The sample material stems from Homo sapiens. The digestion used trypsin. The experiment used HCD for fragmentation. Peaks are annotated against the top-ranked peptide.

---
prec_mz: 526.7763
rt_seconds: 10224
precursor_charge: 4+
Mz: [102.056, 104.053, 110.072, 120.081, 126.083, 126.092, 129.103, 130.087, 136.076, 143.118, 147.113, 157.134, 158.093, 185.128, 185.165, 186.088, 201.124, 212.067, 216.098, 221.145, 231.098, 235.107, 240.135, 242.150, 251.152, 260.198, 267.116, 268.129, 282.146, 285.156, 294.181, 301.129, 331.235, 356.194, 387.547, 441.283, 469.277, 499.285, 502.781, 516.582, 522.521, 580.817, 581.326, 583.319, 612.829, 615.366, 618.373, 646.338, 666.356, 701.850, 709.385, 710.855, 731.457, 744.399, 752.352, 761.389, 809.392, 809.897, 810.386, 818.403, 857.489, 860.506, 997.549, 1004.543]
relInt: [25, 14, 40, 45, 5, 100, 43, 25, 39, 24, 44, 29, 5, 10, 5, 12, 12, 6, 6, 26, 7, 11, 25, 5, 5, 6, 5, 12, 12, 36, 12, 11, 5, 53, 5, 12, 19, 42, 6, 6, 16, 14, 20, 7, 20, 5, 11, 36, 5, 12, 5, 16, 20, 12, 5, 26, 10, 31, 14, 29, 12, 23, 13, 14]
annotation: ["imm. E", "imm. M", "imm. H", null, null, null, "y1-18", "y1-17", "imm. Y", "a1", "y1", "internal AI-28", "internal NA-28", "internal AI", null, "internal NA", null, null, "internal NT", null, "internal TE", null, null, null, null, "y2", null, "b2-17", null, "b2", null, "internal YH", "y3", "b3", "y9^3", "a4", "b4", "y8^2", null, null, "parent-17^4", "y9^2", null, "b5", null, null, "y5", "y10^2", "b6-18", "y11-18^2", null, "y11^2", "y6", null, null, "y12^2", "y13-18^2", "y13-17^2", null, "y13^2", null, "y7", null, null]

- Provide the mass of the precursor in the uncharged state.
  Computed: 2103.076 Da. Method: (m/z − 1.00728) × 4.

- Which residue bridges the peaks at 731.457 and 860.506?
  It works out to 129.049, which fits glutamate (E) (residue mass 129.043).

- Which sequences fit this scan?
  - (+42.01)-KNAINTEMYHEIMRALK - confident